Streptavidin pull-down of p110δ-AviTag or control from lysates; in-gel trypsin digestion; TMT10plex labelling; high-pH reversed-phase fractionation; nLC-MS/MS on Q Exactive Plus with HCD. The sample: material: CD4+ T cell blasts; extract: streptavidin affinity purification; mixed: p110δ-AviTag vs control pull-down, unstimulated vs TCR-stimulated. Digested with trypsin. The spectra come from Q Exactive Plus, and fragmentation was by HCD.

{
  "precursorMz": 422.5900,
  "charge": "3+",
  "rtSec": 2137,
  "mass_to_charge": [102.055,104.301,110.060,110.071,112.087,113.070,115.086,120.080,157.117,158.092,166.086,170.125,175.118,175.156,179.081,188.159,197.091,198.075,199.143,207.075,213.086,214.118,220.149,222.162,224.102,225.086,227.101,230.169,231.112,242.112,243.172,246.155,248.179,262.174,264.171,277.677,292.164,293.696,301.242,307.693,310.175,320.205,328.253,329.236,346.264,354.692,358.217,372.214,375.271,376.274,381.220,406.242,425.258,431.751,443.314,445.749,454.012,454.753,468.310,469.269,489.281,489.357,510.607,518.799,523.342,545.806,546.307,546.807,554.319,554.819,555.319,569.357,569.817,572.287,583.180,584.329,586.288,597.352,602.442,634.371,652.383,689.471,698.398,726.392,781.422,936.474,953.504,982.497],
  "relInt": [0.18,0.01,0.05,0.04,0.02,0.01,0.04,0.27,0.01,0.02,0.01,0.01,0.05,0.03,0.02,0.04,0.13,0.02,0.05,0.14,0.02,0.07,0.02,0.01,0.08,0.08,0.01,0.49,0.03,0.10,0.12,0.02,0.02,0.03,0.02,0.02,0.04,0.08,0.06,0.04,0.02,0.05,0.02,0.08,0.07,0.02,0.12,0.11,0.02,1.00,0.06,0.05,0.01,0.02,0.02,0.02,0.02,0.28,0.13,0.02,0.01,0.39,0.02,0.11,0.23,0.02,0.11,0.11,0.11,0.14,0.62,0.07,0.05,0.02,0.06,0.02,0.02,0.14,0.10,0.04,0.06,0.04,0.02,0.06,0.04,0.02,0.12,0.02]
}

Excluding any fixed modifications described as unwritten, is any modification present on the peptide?
Yes - a TMT 6/10/11-plex tag on the N-terminus and a TMT 6/10/11-plex tag on K7.

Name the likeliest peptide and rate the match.
(+229.16)-LAAEEFK(+229.16) [good, 85%]

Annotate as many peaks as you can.
102.055 → E immonium
120.080 → F immonium
230.169 → tag ion
262.174 → y2++
376.274 → y1
523.342 → y2
634.371 → y3-H2O
652.383 → y3
781.422 → y4

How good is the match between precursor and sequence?
With a calculated m/z of 422.5884, the error comes to +3.9 ppm.

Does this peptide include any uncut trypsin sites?
No missed cleavages.

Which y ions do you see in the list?
y1, y2, y3 and y4.

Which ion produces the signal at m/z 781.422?
At m/z 781.422: y4, corresponding to the last 4 residues (EEFK), charge 1+.